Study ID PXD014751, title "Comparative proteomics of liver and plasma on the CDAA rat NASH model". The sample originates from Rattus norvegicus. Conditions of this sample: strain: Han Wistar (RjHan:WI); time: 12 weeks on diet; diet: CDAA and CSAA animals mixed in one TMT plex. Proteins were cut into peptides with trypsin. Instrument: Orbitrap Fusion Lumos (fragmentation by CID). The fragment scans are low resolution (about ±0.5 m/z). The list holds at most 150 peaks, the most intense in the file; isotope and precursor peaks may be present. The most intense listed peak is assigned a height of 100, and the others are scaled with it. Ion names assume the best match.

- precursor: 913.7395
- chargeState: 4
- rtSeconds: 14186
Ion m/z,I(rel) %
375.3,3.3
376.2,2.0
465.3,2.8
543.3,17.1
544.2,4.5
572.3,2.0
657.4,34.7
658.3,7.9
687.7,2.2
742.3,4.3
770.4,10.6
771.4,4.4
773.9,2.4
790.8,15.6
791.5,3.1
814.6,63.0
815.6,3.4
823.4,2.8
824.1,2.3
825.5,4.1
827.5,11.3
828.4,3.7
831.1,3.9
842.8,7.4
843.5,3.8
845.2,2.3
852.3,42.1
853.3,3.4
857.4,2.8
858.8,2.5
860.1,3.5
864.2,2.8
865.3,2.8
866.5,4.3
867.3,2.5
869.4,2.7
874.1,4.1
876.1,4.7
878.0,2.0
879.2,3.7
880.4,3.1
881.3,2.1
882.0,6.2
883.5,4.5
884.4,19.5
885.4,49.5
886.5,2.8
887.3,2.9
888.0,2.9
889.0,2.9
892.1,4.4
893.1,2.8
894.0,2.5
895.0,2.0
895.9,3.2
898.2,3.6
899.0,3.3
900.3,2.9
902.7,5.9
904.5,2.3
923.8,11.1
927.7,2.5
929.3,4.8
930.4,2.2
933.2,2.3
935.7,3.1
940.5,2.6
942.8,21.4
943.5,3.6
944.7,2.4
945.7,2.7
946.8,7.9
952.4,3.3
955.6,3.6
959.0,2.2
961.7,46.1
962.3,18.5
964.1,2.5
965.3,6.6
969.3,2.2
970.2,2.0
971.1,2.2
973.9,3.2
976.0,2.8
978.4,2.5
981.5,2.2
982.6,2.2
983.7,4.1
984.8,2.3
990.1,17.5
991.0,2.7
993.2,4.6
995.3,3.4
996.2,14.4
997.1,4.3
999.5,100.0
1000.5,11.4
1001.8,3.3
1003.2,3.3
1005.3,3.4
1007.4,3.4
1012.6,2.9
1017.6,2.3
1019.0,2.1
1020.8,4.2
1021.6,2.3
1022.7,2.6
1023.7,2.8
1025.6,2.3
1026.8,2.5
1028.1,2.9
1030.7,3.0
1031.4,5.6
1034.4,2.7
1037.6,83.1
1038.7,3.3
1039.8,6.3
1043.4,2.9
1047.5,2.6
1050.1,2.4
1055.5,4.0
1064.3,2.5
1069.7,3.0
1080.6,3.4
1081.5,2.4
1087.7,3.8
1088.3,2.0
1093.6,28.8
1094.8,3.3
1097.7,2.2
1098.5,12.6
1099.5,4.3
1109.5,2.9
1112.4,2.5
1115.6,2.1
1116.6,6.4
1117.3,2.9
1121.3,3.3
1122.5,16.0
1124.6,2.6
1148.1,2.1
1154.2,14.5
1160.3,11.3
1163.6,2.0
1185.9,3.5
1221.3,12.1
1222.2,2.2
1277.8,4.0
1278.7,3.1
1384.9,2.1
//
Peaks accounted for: 375.3 (y3); 543.3 (y5); 544.2 (y5 13C); 657.4 (y6); 658.3 (y6 13C); 770.4 (y7); 771.4 (y7 13C); 790.8 (b18+++); 814.6 (b19+++); 827.5 (y8); 828.4 (y8 13C); 852.3 (b20+++); 884.4 (y9); 885.4 (b21+++); 923.8 (b22+++); 942.8 (b23+++); 961.7 (b24+++); 990.1 (y27-H2O+++ or y27-NH3+++); 996.2 (b15++ or y27+++); 999.5 (y10); 1000.5 (y10 13C); 1037.6 (b26+++); 1098.5 (y11); 1099.5 (y11 13C); 1122.5 (b29+++); 1160.3 (b30+++); 1221.3 (b19++)
Top hit: (+229.16)-QAHTM(+15.99)DPQLRLLLEVSYEAIVDGGINPASLR
Probability: 99%
Competing matches: none
Modifications: a TMT 6/10/11-plex tag on the N-terminus and oxidation on M5
Elemental formula: C157[13C]4H264N43[15N]O50S
Calculated monoisotopic mass: 3650.9293 Da
Error: -0.1 ppm
Backbone bonds with an ion: 12 of 30
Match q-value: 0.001
Organism: Rattus norvegicus
Stretches of unproven order: Q1-E18, P27-A28